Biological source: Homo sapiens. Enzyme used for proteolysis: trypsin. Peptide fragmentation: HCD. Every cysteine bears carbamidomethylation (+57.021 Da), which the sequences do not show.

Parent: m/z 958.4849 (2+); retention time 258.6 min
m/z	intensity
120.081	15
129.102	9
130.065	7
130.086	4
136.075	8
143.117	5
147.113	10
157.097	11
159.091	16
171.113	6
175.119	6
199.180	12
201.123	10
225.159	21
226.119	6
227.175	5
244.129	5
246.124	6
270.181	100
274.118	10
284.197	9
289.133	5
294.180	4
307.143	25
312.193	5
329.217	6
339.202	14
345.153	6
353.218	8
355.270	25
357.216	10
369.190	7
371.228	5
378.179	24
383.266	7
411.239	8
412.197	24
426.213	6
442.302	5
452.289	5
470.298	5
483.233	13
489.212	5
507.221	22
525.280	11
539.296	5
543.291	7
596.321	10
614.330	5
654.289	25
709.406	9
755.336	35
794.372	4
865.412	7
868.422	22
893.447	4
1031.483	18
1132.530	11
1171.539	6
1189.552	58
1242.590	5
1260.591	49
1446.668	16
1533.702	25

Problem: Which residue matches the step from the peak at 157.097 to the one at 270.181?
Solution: The two peaks differ by 113.084; this matches leucine or isoleucine (L/I), residue mass 113.084.

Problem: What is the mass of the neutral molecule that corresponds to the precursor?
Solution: 1914.955 Da; that is (m/z − 1.00728) times 2.

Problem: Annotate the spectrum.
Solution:
b3: 270.181
y10: 1189.552
y11: 1260.591
y6: 755.336
y13: 1533.702
y2: 307.143
a4: 355.270
y5: 654.289
y3: 378.179
y4: 507.221
y7: 868.422
y8: 1031.483
y12: 1446.668
Imm-W: 159.091
Imm-F: 120.081
int LI-CO: 199.180
b2: 157.097
y9: 1132.530
y1: 147.113
int SW: 274.118
int IS: 201.123
b7-H2O: 709.406
a2: 129.102
int GLI: 284.197
Imm-Y: 136.075
b4: 383.266
int SWA: 345.153
int GL: 171.113
int SW-CO: 246.124
y10-H2O: 1171.539
int GL-CO: 143.117
int GLIS: 371.228
b5-H2O: 452.289
y2-H2O: 289.133
int LI: 227.175
y11-H2O: 1242.590
b5: 470.298
y4-H2O: 489.212
a5: 442.302
y1-NH3: 130.086

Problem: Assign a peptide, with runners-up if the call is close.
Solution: VGLISWAGTYLTFEACK [very strong]

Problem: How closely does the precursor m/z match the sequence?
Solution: Computed m/z 958.4848, giving +0.1 ppm error.